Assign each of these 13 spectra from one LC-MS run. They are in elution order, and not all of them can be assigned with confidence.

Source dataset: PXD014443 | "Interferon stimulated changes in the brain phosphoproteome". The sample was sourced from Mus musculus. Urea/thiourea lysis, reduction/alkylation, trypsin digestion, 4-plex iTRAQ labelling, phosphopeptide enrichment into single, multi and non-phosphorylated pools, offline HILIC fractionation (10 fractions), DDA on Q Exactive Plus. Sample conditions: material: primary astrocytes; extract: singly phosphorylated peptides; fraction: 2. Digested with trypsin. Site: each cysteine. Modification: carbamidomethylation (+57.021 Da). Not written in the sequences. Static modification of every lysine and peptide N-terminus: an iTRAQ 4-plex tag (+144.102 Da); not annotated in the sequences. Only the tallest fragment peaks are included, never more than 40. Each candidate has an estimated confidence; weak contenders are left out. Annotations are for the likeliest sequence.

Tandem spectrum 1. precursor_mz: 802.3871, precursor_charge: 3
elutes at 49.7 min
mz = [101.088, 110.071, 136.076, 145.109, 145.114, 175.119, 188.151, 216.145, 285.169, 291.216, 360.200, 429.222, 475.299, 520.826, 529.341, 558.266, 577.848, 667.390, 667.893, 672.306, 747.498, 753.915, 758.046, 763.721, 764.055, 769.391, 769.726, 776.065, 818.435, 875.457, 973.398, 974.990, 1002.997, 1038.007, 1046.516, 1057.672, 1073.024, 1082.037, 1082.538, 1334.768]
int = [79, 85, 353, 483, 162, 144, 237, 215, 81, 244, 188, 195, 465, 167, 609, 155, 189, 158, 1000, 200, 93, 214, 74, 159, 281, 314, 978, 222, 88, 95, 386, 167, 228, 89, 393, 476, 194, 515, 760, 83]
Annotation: 667.893 y9^2, 769.726 parent-98^3, 529.341 y7^2, 145.109 tag ion, 1057.672 y7, 475.299 y3, 1046.516 y17-98^2, 973.398 b9-98, 136.076 imm. Y, 291.216 y1, 188.151 a1, 1002.997 y16-98^2, 216.145 b1, 753.915 y11^2, 672.306 b6-98, 429.222 b4-98, 577.848 y8-17^2, 360.200 b3, 520.826 y7-17^2, 558.266 b5-98, 875.457 y13^2, 747.498 y4, 818.435 y12^2, 1334.768 y9, 285.169 b2-18
Proposed sequence: ASGS(+79.97)ENEGDYNPGRKPSK
Probability correct: 95%
Modified residues: phosphorylation on S4

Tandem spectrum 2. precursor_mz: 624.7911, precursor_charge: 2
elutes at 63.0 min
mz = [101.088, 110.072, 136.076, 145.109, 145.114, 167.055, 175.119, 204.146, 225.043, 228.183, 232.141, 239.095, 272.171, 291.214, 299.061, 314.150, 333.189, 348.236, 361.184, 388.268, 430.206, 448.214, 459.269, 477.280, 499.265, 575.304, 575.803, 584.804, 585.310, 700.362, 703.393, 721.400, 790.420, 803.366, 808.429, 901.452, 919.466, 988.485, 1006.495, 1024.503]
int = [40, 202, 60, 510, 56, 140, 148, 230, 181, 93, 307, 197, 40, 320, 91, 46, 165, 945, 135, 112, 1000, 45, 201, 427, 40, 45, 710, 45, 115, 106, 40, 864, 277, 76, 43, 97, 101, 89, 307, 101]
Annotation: 430.206 b3-98, 348.236 y2, 721.400 y5, 575.803 parent-98^2, 145.109 tag ion, 477.280 y3, 291.214 y1, 232.141 b1, 790.420 y6-98, 204.146 a1, 459.269 y3-18, 333.189 a2, 361.184 b2, 919.466 y7-98, 803.366 b6-98, 703.393 y5-18
Proposed sequence: SES(+79.97)PFEGK
Probability correct: 99%
Modified residues: phosphorylation on S3

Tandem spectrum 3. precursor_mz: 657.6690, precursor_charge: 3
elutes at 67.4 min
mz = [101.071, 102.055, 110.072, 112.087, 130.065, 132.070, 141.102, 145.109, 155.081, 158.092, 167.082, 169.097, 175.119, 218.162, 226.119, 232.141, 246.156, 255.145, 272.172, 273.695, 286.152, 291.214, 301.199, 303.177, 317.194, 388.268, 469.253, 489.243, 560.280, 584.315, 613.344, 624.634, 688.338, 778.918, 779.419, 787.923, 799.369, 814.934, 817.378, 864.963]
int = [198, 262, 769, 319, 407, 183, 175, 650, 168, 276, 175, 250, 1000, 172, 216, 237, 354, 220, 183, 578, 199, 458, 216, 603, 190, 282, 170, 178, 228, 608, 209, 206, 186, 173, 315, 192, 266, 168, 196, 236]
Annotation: 175.119 y1, 145.109 tag ion, 584.315 y6, 246.156 b1, 112.087 imm. R-17, 779.419 y17-98^2 M+1, 158.092 y1-17, 255.145 y2-17, 226.119 int(AGP), 613.344 b6, 317.194 b2, 272.172 y2, 778.918 y17-98^2, 218.162 a1, 469.253 y5-18
Proposed sequence: TAPAAGPLPGRSS(+79.97)PAGSPR
Probability correct: 70%
Not ruled out: TAPAAGPLPGRS(+79.97)SPAGSPR (15%)
The site of the modification is ambiguous.

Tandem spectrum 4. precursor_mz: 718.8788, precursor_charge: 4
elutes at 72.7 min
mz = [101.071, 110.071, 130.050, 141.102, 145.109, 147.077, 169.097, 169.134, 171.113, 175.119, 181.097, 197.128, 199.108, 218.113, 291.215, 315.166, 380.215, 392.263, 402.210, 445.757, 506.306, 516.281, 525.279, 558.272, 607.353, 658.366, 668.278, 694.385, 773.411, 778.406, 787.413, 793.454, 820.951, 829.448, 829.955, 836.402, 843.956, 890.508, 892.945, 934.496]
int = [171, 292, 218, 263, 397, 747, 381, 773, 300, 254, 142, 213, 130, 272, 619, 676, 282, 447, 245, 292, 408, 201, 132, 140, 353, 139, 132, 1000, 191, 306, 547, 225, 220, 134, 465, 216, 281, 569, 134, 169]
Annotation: 694.385 y5, 169.134 int(PV-28), 291.215 y1, 890.508 y7, 787.413 b13-98^2, 392.263 y2, 506.306 y3, 145.109 tag ion, 607.353 y4, 171.113 int(PT-28), 445.757 y7^2, 380.215 b5-98^2, 843.956 b14-98^2, 793.454 y6, 836.402 b13^2, 197.128 int(PV), 101.071 imm. Q, 181.097 int(PT-18), 892.945 b14^2, 199.108 int(PT)
Proposed sequence: KSS(+79.97)ADSTSARPSQIPTPVSTNTK
Probability correct: 45%
Not ruled out: KS(+79.97)SADSTSARPSQIPTPVSTNTK (40%)
The site of the modification is ambiguous.

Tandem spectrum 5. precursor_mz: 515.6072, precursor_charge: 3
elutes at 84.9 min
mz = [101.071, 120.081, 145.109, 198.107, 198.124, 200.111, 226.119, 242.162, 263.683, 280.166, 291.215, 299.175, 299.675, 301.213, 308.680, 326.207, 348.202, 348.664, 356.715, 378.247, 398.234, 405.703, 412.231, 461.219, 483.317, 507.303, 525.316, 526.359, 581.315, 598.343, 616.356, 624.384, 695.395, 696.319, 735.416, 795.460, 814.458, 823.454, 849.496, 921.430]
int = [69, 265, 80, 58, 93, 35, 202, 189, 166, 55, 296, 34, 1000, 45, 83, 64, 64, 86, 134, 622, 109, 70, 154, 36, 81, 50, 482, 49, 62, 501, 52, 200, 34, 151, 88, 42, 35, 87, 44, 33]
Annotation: 299.675 b4-98^2, 378.247 y2, 598.343 b4-98, 525.316 y3, 291.215 y1, 120.081 imm. F, 226.119 int(PQ), 624.384 y4, 242.162 b3-98^2, 412.231 b6-98^2, 696.319 b4, 198.124 int(PQ-28), 735.416 y5-17, 823.454 b6-98, 348.664 b4^2, 483.317 b3-98, 145.109 tag ion, 101.071 imm. Q, 348.202 b5-98^2, 507.303 y3-18, 301.213 b1, 849.496 y6, 461.219 b6^2, 695.395 b5-98, 921.430 b6
Proposed sequence: RIS(+79.97)DPQVFSK
Probability correct: 99%
Modified residues: phosphorylation on S3

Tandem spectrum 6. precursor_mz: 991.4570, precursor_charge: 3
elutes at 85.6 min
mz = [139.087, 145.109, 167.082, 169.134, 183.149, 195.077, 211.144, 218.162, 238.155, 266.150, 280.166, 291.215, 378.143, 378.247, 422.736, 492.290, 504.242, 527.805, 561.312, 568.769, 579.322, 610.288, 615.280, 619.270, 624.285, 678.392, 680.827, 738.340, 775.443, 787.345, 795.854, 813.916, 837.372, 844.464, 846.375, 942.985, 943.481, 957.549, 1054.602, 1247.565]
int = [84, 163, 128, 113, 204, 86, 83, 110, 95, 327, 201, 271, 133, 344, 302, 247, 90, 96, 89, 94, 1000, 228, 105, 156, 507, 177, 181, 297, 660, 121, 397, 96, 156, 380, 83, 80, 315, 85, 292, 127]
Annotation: 579.322 y4, 775.443 y6, 624.285 b9^2, 795.854 b12^2, 844.464 y7-98, 378.247 y2, 422.736 y7-98^2, 738.340 b11^2, 1054.602 y9-98, 291.215 y1, 492.290 y3, 183.149 int(PL-28), 680.827 b10^2, 678.392 y5, 145.109 tag ion, 619.270 b4, 837.372 b13-18^2, 378.143 int(PLS(+79.97)), 1247.565 b9, 787.345 b12-17^2, 218.162 a1, 615.280 b9-18^2, 527.805 y9-98^2, 504.242 b3, 561.312 y4-18, 957.549 y8-98, 211.144 int(PL), 846.375 b13^2
Proposed sequence: TEEDRENTQIDDTEPLS(+79.97)PVSNSK
Probability correct: 99%
Modified residues: phosphorylation on S17

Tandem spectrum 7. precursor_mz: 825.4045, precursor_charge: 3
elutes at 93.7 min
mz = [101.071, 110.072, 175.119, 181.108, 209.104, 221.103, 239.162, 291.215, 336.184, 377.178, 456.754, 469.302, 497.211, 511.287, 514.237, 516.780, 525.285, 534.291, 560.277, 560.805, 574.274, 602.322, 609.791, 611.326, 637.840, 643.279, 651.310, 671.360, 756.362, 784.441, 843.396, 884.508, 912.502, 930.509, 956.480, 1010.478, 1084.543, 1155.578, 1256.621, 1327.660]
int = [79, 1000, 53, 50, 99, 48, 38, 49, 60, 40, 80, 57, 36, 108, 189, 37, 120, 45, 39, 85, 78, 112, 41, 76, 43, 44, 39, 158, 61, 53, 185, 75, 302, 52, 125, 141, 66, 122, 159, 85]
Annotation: 110.072 imm. H, 912.502 b7-98, 514.237 y4, 843.396 y7, 1256.621 y11, 671.360 b5-98, 1010.478 b7, 956.480 y8, 1155.578 y10, 525.285 b8-98^2, 209.104 int(HA), 1327.660 y12, 560.805 b9-98^2, 456.754 b7-98^2, 101.071 imm. Q, 574.274 b8^2, 611.326 b10-98^2, 1084.543 y9, 756.362 y6, 336.184 b5-98^2, 469.302 b3-98, 784.441 b6-98, 181.108 int(HA-28), 643.279 y5, 609.791 b9^2, 377.178 y3, 651.310 b10-18^2, 497.211 y4-17
Proposed sequence: RVS(+79.97)SDLQHATAQLSLEHRDS
Probability correct: 65%
Not ruled out: RVSS(+79.97)DLQHATAQLSLEHRDS (35%)
The site of the modification is ambiguous.

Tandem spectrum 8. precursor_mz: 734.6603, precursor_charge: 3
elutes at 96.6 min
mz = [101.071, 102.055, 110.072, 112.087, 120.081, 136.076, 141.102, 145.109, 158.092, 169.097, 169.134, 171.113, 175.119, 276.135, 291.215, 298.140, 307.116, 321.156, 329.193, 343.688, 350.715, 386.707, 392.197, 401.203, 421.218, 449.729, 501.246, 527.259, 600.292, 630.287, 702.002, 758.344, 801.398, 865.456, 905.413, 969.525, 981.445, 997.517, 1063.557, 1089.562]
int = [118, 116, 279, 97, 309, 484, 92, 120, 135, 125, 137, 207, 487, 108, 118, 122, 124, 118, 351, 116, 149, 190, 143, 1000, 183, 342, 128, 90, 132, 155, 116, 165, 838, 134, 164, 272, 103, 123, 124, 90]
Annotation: 175.119 y1, 136.076 imm. Y, 329.193 b4^2, 120.081 imm. F, 386.707 b5^2, 421.218 b6-98^2, 758.344 y5, 905.413 y6, 630.287 y4, 158.092 y1-17, 600.292 b9-98^2, 501.246 y3, 145.109 tag ion, 321.156 y2-17, 101.071 imm. Q, 102.055 imm. E, 702.002 parent-98^3, 112.087 imm. R-17
Proposed sequence: NELRDS(+79.97)TEQFQEYYR
Probability correct: 95%
Not ruled out: NELRDST(+79.97)EQFQEYYR (5%)
The site of the modification is ambiguous.
Modified residues: phosphorylation on S6

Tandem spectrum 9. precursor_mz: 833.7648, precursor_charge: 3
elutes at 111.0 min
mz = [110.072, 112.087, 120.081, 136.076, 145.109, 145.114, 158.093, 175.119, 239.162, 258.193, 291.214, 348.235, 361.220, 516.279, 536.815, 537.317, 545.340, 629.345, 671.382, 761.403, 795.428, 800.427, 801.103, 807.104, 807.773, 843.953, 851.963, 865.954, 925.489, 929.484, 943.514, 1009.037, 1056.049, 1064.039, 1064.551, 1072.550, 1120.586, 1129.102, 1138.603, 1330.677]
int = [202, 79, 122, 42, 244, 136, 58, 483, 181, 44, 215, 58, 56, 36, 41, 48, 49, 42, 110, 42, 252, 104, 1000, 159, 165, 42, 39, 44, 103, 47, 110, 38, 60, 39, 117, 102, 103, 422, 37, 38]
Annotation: 801.103 parent-98^3, 175.119 y1, 145.109 tag ion, 1064.551 b17-98^2, 943.514 y16-98^2, 671.382 y7-98, 800.427 y8-98, 1072.550 y18-98^2, 112.087 imm. R-17, 158.093 y1-17, 361.220 y3, 545.340 y5, 537.317 y9-98^2 M+1, 865.954 b12^2, 258.193 b1, 536.815 y9-98^2, 516.279 b3
Proposed sequence: LEESLREQAEKEGS(+79.97)ALSVR
Probability correct: 99%
Modified residues: phosphorylation on S14

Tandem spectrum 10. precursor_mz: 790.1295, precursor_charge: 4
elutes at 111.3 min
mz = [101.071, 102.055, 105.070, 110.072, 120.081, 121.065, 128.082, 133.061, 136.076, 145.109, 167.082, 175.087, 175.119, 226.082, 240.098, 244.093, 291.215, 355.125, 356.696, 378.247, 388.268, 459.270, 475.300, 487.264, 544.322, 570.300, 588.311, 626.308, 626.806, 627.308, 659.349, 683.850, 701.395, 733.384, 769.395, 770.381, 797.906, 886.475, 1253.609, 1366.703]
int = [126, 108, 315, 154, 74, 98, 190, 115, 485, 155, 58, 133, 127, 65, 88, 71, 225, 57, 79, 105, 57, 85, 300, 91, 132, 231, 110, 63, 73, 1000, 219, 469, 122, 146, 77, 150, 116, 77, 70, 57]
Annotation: 627.308 b8^2, 136.076 imm. Y, 683.850 b9^2, 475.300 y3, 291.215 y1, 659.349 y5-98, 145.109 tag ion, 733.384 b10^2, 544.322 y4-98, 101.071 imm. Q, 797.906 b11^2, 102.055 imm. E, 378.247 y2, 886.475 y7-98, 120.081 imm. F, 244.093 int(QD), 1253.609 b8, 1366.703 b9
Proposed sequence: MQKEFGEDLVEQNSSYVQDS(+79.97)PSK
Probability correct: 90%
Modified residues: phosphorylation on S20

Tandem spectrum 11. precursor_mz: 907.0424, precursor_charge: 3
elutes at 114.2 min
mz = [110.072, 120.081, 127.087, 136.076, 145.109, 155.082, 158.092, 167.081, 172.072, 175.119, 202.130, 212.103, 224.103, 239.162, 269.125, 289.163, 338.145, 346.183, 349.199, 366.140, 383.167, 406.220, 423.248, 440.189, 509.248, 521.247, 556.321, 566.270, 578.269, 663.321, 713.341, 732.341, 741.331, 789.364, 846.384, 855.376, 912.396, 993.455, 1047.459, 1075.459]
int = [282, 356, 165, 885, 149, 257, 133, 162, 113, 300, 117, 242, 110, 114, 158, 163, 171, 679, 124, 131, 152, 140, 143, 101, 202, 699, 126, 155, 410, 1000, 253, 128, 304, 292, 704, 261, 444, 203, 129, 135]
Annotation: 663.321 y7, 136.076 imm. Y, 846.384 y10-98, 521.247 b4, 346.183 y4, 912.396 b8, 578.269 b5, 120.081 imm. F, 741.331 b6, 175.119 y1, 789.364 y9-98, 855.376 b7, 155.082 int(GP), 713.341 a6, 212.103 int(GGP), 993.455 y11-98, 509.248 y5, 127.087 int(GP-28), 289.163 y3, 269.125 int(GGGP), 566.270 y6, 383.167 int(PGGGN), 145.109 tag ion, 406.220 b3, 1075.459 b9, 158.092 y1-17, 1047.459 a9, 732.341 y8-98, 349.199 b2, 202.130 b1, 172.072 int(NG)
Proposed sequence: GFGDGYNGYGGGPGGGNFGGS(+79.97)PGYGGGR
Probability correct: 99%
Modified residues: phosphorylation on S21

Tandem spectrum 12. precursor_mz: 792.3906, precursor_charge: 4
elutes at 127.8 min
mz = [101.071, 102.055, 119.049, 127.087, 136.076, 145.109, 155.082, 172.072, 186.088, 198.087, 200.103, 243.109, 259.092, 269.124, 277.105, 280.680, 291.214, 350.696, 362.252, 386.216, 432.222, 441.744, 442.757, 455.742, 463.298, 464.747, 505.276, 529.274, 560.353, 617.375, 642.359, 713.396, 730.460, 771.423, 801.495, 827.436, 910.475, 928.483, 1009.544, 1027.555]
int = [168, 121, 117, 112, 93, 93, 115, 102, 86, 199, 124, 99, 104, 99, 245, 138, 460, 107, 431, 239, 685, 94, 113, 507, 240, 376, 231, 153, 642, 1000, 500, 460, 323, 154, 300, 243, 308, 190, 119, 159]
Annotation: 617.375 y5, 432.222 b3, 560.353 y4, 642.359 b5, 291.214 y1, 713.396 b6, 362.252 y2, 730.460 y6, 910.475 b8-18, 801.495 y7, 827.436 b7, 463.298 y3, 928.483 b8, 101.071 imm. Q, 1027.555 b9, 529.274 b4, 280.680 y4^2, 200.103 int(AQ), 102.055 imm. E, 1009.544 b9-18, 155.082 int(GP), 127.087 int(GP-28), 259.092 int(EE), 172.072 int(GN), 243.109 int(GNA), 145.109 tag ion, 186.088 int(AN)
Proposed sequence: SAEPLANTVLAS(+79.97)ETEEEGNAQALGPTAK
Probability correct: 70%
Not ruled out: SAEPLANTVLASET(+79.97)EEEGNAQALGPTAK (25%)
The site of the modification is ambiguous.

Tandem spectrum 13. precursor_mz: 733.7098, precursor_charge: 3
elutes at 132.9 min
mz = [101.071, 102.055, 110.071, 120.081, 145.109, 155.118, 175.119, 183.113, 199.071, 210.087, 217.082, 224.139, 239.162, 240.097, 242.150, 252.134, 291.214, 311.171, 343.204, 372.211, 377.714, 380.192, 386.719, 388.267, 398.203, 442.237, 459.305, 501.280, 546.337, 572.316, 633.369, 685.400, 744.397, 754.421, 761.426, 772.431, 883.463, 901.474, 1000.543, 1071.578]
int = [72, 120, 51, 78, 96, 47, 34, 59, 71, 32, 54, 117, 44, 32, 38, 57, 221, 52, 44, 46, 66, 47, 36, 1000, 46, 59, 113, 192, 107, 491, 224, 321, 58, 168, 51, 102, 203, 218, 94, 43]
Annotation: 388.267 y2, 572.316 b4, 685.400 b5, 633.369 y5, 291.214 y1, 901.474 b7, 883.463 b7-18, 501.280 b3, 754.421 b6-18, 102.055 imm. E, 459.305 y3, 546.337 y4, 772.431 b6, 145.109 tag ion, 1000.543 b8, 101.071 imm. Q, 199.071 int(SE-18), 744.397 y6-17, 217.082 int(SE), 761.426 y6, 372.211 y6-18^2, 1071.578 b9, 242.150 int(LQ)
Proposed sequence: VEQALSEVAS(+79.97)SLQSSAPK
Probability correct: 55%
Not ruled out: VEQALSEVASS(+79.97)LQSSAPK (45%)
The site of the modification is ambiguous.